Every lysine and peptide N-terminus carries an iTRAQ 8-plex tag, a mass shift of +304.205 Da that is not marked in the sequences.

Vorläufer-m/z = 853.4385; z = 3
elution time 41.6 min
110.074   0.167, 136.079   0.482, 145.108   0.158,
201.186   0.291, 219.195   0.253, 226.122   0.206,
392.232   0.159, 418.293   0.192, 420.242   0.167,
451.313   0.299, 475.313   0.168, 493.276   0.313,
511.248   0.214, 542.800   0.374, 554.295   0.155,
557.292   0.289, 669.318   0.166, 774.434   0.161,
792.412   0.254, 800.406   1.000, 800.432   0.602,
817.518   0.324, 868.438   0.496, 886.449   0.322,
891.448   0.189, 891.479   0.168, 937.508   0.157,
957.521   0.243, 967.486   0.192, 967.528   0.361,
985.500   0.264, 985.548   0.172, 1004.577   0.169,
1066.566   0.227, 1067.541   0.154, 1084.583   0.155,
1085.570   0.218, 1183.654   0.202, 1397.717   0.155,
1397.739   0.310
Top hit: DHIESVVVVDYVVPPTQSASL
ID confidence: 0.90
Molecular formula: C108[13C]7H184N27[15N]O37 | Calculated monoisotopic mass: 2557.3582 Da | Intensity explained: 36% | Backbone bonds with an ion: 7 of 20 | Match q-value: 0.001 | Observed mass: 2557.294 Da
Fragment ions:
420.242	b1
511.248	PPTQS internal
542.800	b7^2+
557.292	b2
800.406	y8
868.438	b5-18
886.449	b5
1066.566	b7-18
1084.583	b7
1183.654	b8
1397.739	b10

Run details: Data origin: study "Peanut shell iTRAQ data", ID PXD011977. The sample under study is from Arachis hypogaea. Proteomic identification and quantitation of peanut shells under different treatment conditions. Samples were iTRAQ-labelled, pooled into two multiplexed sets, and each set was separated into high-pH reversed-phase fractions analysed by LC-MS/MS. Experimental condition: run type: fraction series; material: shell; extract: high-pH reversed-phase peptide fraction; itraq channels: mixed treatment conditions. The digest was prepared with trypsin. Tandem mass spectra were obtained on TripleTOF 5600.